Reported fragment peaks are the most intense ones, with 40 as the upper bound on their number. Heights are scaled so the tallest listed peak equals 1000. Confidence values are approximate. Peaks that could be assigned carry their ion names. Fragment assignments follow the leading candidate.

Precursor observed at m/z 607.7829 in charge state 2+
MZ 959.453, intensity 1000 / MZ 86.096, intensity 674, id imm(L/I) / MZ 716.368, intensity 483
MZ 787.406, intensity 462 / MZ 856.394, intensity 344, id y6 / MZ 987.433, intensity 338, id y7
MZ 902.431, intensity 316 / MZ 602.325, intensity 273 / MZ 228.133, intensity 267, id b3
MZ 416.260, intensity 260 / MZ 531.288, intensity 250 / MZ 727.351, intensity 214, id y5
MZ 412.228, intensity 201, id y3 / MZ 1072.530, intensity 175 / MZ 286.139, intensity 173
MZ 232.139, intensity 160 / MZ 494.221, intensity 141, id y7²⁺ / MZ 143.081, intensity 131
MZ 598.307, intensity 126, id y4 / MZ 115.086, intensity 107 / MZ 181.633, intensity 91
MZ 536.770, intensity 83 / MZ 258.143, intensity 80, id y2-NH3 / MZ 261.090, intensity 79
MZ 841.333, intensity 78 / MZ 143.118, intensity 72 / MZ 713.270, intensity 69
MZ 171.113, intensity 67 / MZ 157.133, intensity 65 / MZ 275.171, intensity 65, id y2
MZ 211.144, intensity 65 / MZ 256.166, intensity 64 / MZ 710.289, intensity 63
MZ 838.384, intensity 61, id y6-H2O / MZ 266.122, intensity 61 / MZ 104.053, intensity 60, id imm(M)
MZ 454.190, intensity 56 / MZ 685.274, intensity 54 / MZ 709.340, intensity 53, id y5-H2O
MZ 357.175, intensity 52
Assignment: GGIMEEWHQK
Posterior probability: 99%
Modifications: none
Elemental formula: C53H79N15O16S
Calculated mass: 1213.5550 Da
Explained intensity: 35%
Observed mass: 1213.551 Da
Order not fixed by the main ion series: G1-I3, Q9-K10

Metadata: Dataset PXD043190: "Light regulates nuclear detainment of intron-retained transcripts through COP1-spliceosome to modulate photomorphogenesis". The material is from Arabidopsis thaliana. Experimental condition: genotype: DCS2 overexpression (YFP tag); treatment: immunoprecipitation bait DCS2 (YFP tag). The protease here was trypsin. The instrument was Orbitrap Fusion, and the fragmentation method was HCD.